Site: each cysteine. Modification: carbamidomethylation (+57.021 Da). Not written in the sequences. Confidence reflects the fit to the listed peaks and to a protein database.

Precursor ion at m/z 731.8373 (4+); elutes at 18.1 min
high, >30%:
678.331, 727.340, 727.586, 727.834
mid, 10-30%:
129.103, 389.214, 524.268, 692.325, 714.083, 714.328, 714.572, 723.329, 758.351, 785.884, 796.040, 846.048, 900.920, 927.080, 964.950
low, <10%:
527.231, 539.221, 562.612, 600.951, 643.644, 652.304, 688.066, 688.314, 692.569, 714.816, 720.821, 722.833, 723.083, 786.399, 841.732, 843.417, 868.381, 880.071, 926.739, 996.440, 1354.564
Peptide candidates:
  ASQDHLSEQGADDSKPETDRVPGDGGQK | firm, 99%
PTMs: none; Precursor error: +0.7 ppm; Backbone bonds with an ion: 15 of 27; Residues whose order the peaks leave open: S2-Q3, S7-E8, S14-K15, P16-R20, V21-D24, G25-Q27
Annotation: p-17^4 (727.586), p-17^4 13C (727.834), y13^2 (678.331), p-18^4 (727.340), b20^3 (723.329), b24^3 (846.048), y17^2 (900.920), y27^4 13C (714.328), y22^3 (758.351), y4 (389.214), y1-18 (129.103), b27^3 13C (927.080), y27^4 (714.083), y15^3 (524.268), y23^3 (796.040), y27^4 13C2 (714.572), y19^2 (964.950), y15^2 (785.884), y24^3 (841.732), y25^3 (880.071), b8 (868.381), b6 (652.304), y16^3 (562.612), b10^2 (527.231), y19^3 (643.644), y17^3 (600.951), b27^3 (926.739), y16^2 (843.417), b5 (539.221), b9 (996.440), b13 (1354.564)

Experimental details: Sample conditions: run type: standard. Fragmented by HCD. No biological sample was used; the peptides were synthesised.